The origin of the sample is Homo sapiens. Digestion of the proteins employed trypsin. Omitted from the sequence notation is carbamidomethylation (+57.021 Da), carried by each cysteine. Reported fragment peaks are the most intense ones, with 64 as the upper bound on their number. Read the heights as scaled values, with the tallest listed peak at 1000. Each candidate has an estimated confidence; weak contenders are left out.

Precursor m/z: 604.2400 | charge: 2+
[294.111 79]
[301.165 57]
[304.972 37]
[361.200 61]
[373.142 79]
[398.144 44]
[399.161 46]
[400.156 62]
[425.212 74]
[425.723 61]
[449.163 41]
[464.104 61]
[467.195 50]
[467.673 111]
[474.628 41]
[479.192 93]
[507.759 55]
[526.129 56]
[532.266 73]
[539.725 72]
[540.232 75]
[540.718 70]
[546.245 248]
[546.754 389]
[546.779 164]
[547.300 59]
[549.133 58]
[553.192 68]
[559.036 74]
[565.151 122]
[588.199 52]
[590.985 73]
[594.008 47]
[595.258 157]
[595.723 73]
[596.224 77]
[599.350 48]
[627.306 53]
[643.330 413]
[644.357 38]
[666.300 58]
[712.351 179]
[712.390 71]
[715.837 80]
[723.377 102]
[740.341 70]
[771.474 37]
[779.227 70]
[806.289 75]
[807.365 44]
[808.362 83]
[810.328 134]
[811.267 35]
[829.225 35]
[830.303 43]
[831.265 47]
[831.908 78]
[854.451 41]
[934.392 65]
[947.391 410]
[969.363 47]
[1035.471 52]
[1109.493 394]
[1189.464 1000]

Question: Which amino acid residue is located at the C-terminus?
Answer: The residue is arginine (R).

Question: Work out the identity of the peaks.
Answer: 643.330 y5, 947.391 y7, 712.351 y6-H3PO4, 810.328 y6, 565.151 b4, 596.224 p-NH3++ M+1, 425.212 y7-H3PO4++, 595.723 p-NH3++, 539.725 y8++, 361.200 y2, 398.144 b3

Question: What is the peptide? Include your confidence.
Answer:
* EMHS(ph)PGQWR (99%)

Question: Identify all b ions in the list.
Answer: b3 and b4.

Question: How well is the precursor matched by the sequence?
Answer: Against the calculated m/z of 604.2393, the error is +1.1 ppm.